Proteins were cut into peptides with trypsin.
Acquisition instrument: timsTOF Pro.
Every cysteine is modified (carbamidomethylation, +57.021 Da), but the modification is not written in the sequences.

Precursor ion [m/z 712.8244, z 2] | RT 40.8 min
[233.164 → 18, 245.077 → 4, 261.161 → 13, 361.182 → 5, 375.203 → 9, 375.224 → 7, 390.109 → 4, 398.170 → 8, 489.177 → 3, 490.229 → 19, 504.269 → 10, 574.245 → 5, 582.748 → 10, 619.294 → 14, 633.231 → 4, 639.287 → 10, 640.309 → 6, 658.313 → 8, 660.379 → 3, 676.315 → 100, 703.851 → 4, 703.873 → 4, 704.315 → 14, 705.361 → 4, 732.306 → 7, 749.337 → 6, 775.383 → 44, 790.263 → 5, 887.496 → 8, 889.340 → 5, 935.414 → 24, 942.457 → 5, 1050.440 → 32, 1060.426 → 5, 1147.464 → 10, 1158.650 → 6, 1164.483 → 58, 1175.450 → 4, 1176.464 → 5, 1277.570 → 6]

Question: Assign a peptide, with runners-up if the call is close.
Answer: FLNDCVGDEVEK, probability 99%

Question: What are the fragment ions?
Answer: 375.22 is y3, 504.27 is y4, 619.29 is y5, 676.32 is y6, 775.38 is y7, 935.41 is y8, 1164.48 is y10, 582.75 is y10++, 1277.57 is y11, 639.29 is y11++, 261.16 is b2, 375.20 is b3, 490.23 is b4, 749.34 is b6, 658.31 is y6-H2O, 1147.46 is y10-NH3, 633.23 is b5-NH3, 732.31 is b6-NH3, 233.16 is a2, 704.32 is p-NH3++, 245.08 is DE internal, 390.11 is NDC internal, 489.18 is NDCV internal

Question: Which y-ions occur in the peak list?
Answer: y3, y4, y5, y6, y7, y8, y10 and y11.

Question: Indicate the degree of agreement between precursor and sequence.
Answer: Theoretical m/z 712.8217; mass error +3.7 ppm.

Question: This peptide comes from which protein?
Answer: Phosphoglycerate kinase (EDS130_LOCUS19870, A0A814P124, Adineta ricciae), residues 103 to 114; it is shared, with other genes numbering 5.